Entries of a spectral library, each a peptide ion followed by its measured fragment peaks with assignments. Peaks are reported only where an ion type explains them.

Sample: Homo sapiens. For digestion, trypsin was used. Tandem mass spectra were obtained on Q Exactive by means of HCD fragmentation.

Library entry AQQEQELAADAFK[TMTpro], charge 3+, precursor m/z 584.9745
101.071 10 imm. Q
102.055 8 imm. E
115.087 5 internal AA-CO
120.081 60 imm. F
143.081 10 internal AA
159.076 7 internal AD-CO
183.076 6 b2-NH3
185.128 4 internal LA
187.071 8 internal AD
200.103 14 b2
230.113 4 internal QE-CO
240.098 15 internal QE-H2O
257.124 4 internal QQ
258.108 31 internal QE
299.697 5 y2++
305.214 14 tag ion
311.135 4 b3-NH3
328.161 7 b3
329.145 4 internal AADA
368.156 4 internal QQE-H2O
371.192 6 internal QEL
386.166 9 internal QQE
440.176 4 b4-NH3
451.319 100 y1
457.204 8 b4
515.209 4 internal QEQE
568.234 4 b5-NH3
598.388 42 y2
669.425 11 y3
697.279 5 b6-NH3
714.304 21 b6
784.451 7 y4
827.388 4 b7
Estimated probability: 0.99

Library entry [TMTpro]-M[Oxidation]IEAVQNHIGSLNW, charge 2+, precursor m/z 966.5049
101.071 6 imm. Q
110.072 100 imm. H
159.092 6 imm. W
302.113 5 y2-NH3
305.214 12 tag ion
319.140 6 y2
365.193 5 internal NHI
380.169 4 internal QNH
452.250 11 b1
501.336 6 b2-CH4SO
565.333 6 b2
622.326 17 b8++
630.379 19 b3-CH4SO
678.870 5 b9++
694.377 12 b3
701.418 26 b4-CH4SO
707.378 5 b10++
741.887 5 b11-H2O++
765.413 26 b4
800.484 20 b5-CH4SO
826.421 6 y7
864.483 19 b5
928.544 15 b6-CH4SO
992.540 13 b6
1042.586 29 b7-CH4SO
1078.586 4 a7
1106.585 24 b7
Estimated probability: 0.99

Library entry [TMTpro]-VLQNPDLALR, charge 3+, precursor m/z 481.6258
101.071 25 imm. Q
112.087 4 imm. R-NH3
157.133 4 internal LA-CO
158.092 7 y1-NH3
175.119 35 y1
185.092 6 internal PD-CO
185.129 5 internal LA
201.123 4 internal DL-CO
213.087 19 internal PD
229.119 4 internal DL
271.176 8 y2-NH3
288.203 9 y2
300.155 3 internal DLA
305.214 26 tag ion
326.171 11 internal PDL
342.214 4 y3-NH3
342.705 9 y6++
359.240 14 y3
376.288 29 a1
397.207 5 internal PDLA
404.283 100 b1
472.324 45 y4
489.372 5 a2
517.367 43 b2
570.325 3 y5-NH3
587.351 26 y5
617.431 4 a3
645.425 15 b3
684.404 39 y6
759.466 4 b4
798.445 7 y7
Estimated probability: 0.99

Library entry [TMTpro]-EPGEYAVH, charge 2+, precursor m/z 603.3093
102.055 9 imm. E
110.072 80 imm. H
136.076 46 imm. Y
155.082 5 internal PG
156.077 100 y1
187.071 3 internal GE
237.135 5 y2-H2O
255.145 11 y2
284.124 12 internal PGE
305.214 13 tag ion
308.172 3 y3-H2O
326.182 3 y3
406.262 8 a1
434.257 49 b1
447.187 5 internal PGEY
518.225 7 internal PGEYA
588.330 7 b3
689.380 7 a4
717.374 43 b4
772.363 3 y7
852.444 4 a5
880.437 16 b5
951.475 12 b6
Estimated probability: 0.98

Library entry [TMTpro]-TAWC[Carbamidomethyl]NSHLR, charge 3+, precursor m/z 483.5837
110.071 34 imm. H
112.087 2 imm. R-NH3
158.092 3 y1-NH3
159.092 100 imm. W
175.119 26 y1
213.134 6 y3++
223.155 3 internal HL-CO
225.098 8 internal SH
251.150 5 internal HL
271.176 3 y2-NH3
275.081 3 internal C[Carbamidomethyl]N
288.203 12 y2
305.214 9 tag ion
321.130 2 internal NSH-H2O
338.182 2 internal SHL
339.141 5 internal NSH
378.266 4 a1
406.262 40 b1
408.234 5 y3-NH3
425.261 9 y3
449.304 9 a2
459.288 9 b2-H2O
477.299 53 b2
495.267 3 y4-NH3
499.172 2 internal C[Carbamidomethyl]NSH
512.294 15 y4
608.328 2 y5-H2O
609.309 9 y5-NH3
626.337 22 y5
635.383 8 a3
663.377 10 b3
769.341 8 y6-NH3
786.367 20 y6
972.446 3 y7
1043.482 2 y8
Estimated probability: 0.99

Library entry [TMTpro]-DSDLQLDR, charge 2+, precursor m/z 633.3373
101.071 27 imm. Q
112.087 10 imm. R-NH3
157.109 3 y1-H2O
158.093 14 y1-NH3
175.119 100 y1
214.155 3 internal LQ-CO
242.150 11 internal LQ
273.119 11 y2-NH3
290.146 8 y2
305.214 6 tag ion
316.150 4 internal SDL
357.177 3 internal DLQ
386.204 7 y3-NH3
403.231 6 y3
420.242 11 b1
444.210 3 internal SDLQ
507.274 3 b2
531.289 4 y4
622.301 46 b3
644.373 80 y5
735.385 13 b4
742.372 3 y6-NH3
759.401 3 y6
846.432 48 y7
863.444 11 b5
Estimated probability: 0.99